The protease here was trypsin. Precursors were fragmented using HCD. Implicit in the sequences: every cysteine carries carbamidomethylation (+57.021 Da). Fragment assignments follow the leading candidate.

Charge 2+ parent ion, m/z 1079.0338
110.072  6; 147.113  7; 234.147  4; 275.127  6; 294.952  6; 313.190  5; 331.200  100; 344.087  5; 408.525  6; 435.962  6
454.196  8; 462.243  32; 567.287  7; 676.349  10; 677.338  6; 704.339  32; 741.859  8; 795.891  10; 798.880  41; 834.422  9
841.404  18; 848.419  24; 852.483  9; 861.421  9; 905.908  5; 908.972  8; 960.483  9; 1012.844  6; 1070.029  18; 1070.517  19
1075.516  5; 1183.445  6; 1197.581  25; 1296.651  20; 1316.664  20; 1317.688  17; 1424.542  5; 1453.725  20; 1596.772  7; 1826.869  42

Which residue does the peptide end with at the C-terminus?
Lysine, i.e. K.

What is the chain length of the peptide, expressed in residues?
It contains 20 residues.

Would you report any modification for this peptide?
Yes. Present: cyclisation to pyroglutamate on the N-terminus.

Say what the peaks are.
[(331.200, "y3"), (1826.869, "b17"), (798.880, "b15(2+)"), (462.243, "y4"), (704.339, "b6"), (1197.581, "b11"), (848.419, "b16(2+)"), (1296.651, "b12"), (1316.664, "y13"), (1453.725, "y14"), (1070.517, "precursor-NH3(2+)"), (841.404, "b7"), (1070.029, "precursor-H2O(2+)"), (676.349, "a6"), (795.891, "y15(2+)"), (960.483, "y9"), (861.421, "y8"), (741.859, "b14(2+)"), (454.196, "b4"), (908.972, "y17(2+)"), (147.113, "y1"), (1596.772, "b15"), (567.287, "b5"), (110.072, "imm(H)"), (677.338, "b13(2+)"), (275.127, "int HH"), (1075.516, "y10"), (313.190, "y3-H2O"), (234.147, "y2")]

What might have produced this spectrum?
* [-17.0265]-QNDILHHGALDVGENVMPSK [0.99]

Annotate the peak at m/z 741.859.
You are looking at b14(2+) at m/z 741.859, which corresponds to the first 14 residues (QNDILHHGALDVGE), charge 2+.

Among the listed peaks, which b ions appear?
b4, b5, b6, b7, b11, b12, b13, b14, b15, b16 and b17.